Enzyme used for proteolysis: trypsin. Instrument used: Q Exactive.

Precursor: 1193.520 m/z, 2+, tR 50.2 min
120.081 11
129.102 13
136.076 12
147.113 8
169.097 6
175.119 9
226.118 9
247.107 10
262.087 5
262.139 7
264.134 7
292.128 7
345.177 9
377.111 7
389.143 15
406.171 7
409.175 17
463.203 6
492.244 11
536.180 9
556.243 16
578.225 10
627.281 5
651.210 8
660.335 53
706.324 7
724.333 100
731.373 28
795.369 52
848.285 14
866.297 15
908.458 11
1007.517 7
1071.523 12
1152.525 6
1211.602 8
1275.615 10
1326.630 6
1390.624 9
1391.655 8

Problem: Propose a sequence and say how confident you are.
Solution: QYNM[+15.9949]DNTLDGFYIAPSFMDK (prob. 0.99)

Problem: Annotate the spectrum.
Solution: 120.08 [Imm-F] | 129.10 [y1-H2O] | 136.08 [Imm-Y] | 147.11 [y1] | 169.10 [int AP] | 262.09 [int NM[+15.9949]] | 262.14 [y2] | 264.13 [a2] | 292.13 [b2] | 377.11 [int NM[+15.9949]D] | 389.14 [b3-NH3] | 406.17 [b3] | 463.20 [int PSFM] | 536.18 [b4-NH3] | 578.23 [int PSFMD] | 627.28 [y5] | 651.21 [b5-NH3] | 706.32 [y6-H2O] | 724.33 [y6] | 795.37 [y7] | 866.30 [b7-NH3] | 908.46 [y8] | 1071.52 [y9] | 1275.62 [y11] | 1390.62 [y12]

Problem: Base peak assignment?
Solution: mz=724.333; ion=y6; description=the last 6 residues (PSFMDK), charge 1+

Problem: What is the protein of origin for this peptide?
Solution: Ribulose bisphosphate carboxylase/oxygenase activase 2, chloroplastic (RCA, Q40565, Nicotiana tabacum), residues 125 to 144 (other genes whose proteins hold it: 1).

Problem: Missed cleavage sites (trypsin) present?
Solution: None present.

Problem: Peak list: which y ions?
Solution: y1, y2, y5, y6, y7, y8, y9, y11 and y12.